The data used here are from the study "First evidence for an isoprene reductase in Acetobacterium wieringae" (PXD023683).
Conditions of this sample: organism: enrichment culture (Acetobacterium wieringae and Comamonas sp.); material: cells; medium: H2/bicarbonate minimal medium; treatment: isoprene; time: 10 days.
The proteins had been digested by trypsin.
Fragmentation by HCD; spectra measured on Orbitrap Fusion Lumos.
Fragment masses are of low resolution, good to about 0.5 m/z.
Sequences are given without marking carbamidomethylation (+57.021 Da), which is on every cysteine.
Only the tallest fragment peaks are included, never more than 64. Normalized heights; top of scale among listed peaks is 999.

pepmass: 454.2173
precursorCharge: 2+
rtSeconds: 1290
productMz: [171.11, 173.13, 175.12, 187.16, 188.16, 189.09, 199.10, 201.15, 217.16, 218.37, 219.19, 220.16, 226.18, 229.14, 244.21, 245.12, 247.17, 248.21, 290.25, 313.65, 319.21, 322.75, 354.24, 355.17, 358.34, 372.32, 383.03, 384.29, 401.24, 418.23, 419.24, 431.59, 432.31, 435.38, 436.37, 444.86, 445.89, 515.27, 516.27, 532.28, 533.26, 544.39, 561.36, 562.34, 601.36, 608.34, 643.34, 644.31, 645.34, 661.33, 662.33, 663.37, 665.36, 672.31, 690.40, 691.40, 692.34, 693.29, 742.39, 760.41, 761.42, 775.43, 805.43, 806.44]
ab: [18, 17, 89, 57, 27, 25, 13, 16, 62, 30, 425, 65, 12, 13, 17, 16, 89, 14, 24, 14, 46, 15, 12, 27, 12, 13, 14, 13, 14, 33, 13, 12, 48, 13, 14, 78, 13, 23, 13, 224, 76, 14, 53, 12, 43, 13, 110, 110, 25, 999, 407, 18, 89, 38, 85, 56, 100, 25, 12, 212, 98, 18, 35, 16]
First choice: FVENQDR
Assignment confidence: confident
Molecular formula: C38H58N12O14; Precursor mass error: +0.6 ppm; Matched intensity: 69%; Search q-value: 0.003
Peak identities: 175.12 = y1, 219.19 = a2, 247.17 = b2, 290.25 = y2, 418.23 = y3, 419.24 = y3 M+1, 515.27 = y4-NH3, 532.28 = y4, 533.26 = y4 M+1, 601.36 = b5-NH3, 643.34 = y5-H2O, 644.31 = y5-NH3, 645.34 = y5-NH3 M+1, 661.33 = y5, 662.33 = y5 M+1, 760.41 = y6, 761.42 = y6 M+1